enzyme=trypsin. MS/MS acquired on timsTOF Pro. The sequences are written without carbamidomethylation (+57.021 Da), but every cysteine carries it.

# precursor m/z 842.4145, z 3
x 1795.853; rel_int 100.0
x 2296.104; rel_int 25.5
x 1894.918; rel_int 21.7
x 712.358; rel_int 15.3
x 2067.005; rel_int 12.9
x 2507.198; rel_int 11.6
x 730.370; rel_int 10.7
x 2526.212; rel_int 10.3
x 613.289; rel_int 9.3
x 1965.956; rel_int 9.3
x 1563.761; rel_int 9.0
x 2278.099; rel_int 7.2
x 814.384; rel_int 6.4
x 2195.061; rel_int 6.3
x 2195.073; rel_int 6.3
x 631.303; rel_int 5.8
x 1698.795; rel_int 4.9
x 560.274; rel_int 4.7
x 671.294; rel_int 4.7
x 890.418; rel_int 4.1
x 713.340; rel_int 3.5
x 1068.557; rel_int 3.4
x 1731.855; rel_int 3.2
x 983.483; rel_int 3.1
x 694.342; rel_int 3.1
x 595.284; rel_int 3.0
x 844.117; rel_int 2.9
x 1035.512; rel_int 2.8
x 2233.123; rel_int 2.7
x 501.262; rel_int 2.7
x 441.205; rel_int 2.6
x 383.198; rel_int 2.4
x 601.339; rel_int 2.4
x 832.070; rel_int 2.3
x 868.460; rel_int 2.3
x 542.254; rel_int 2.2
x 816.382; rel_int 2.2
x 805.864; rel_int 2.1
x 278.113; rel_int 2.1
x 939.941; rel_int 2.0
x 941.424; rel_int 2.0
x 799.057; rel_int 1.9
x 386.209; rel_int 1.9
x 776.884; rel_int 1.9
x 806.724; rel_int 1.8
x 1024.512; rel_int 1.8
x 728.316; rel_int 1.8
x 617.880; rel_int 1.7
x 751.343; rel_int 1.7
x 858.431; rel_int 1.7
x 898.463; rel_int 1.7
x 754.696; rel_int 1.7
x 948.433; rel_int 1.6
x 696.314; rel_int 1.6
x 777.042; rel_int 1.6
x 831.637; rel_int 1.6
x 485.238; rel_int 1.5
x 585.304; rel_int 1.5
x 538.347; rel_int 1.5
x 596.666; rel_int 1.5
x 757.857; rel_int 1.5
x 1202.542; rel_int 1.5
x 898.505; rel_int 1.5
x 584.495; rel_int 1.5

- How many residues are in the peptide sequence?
  The peptide has 24 residues.

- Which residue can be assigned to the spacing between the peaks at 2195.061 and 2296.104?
  The spacing of 101.043 matches threonine (T), whose residue mass is 101.048.

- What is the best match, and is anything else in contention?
  TQTQTAVPAPTNLNFGGVGPDHM(ox)R
Match probability: 98%

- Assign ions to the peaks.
  b4-H2O (441.205) | b5-H2O (542.254) | b6-H2O (613.289) | b6 (631.303) | y5 (671.294) | b7-H2O (712.358) | b7-NH3 (713.340) | y6 (728.316) | b7 (730.370) | y15-NH3 2+ (805.864) | y15 2+ (814.384) | b9 (898.463) | y9 (941.424) | y19 2+ (983.483) | y11 (1202.542) | y15-CH4SO (1563.761) | y16 (1698.795) | y17-CH4SO (1731.855) | y17 (1795.853) | y18 (1894.918) | y19 (1965.956) | b21 (2067.005) | y21 (2195.061) | y22-H2O (2278.099) | y22 (2296.104)

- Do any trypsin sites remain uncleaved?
  None.

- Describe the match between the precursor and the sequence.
  Theory gives m/z 842.4116; the error is then +3.5 ppm.

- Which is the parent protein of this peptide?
  Fibronectin (LOC110528732, A0A8K9XWQ9, Oncorhynchus mykiss), residues 1363 to 1386; the same sequence is also encoded elsewhere (other genes: 3).

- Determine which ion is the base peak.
  Peak at m/z 1795.853, assigned y17: the last 17 residues (PAPTNLNFGGVGPDHMR), charge 1+.